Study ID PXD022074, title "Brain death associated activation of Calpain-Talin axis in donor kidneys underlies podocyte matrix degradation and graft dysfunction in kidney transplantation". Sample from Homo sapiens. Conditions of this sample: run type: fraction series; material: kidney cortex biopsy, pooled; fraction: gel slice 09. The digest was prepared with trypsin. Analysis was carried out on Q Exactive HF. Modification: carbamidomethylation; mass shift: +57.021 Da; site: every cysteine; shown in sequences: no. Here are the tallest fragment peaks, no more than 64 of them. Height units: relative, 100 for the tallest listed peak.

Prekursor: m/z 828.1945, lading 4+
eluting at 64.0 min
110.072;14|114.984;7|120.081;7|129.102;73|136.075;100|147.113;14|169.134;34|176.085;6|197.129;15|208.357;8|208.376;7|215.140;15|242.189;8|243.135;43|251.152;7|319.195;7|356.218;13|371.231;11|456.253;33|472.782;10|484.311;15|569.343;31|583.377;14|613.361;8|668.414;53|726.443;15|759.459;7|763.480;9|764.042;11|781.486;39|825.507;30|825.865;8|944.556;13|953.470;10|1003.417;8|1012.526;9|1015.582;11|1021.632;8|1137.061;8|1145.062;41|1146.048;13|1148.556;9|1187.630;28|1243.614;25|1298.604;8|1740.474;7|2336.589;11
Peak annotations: {"y(1)": 147.113, "y(3)": 319.195, "y(4)": 456.253, "y(5)": 569.343, "y(6)": 668.414, "y(7)": 781.486, "y(8)": 944.556, "y(8)(2+)": 472.782, "y(9)": 1015.582, "y(11)": 1187.630, "y(17)(2+)": 953.470, "y(21)(2+)": 1145.062, "b(2)": 243.135, "b(3)": 371.231, "b(4)": 484.311, "b(5)": 613.361, "b(6)": 726.443, "b(7)": 825.507, "b(9)": 1021.632, "b(18)(2+)": 1012.526, "y(1)-H2O": 129.102, "y(7)-H2O": 763.480, "a(2)": 215.140, "int(VP-CO)": 169.134, "int(VP)": 197.129, "int(LH)": 251.152, "int(LEL)": 356.218, "imm H": 110.072, "imm F": 120.081, "imm Y": 136.075}
Proposed peptides:
#1 IEKLELVPVPQSAHGDFYVGDAYLVLHTAK [99%]
Mods: none; Elemental formula: C154H237N37O44; Precursor error: +1.3 ppm; Share of listed intensity explained: 81%; Backbone bonds with an ion: 18 of 29; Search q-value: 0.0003; Protein's organism: Homo sapiens; Observed mass: 3308.749 Da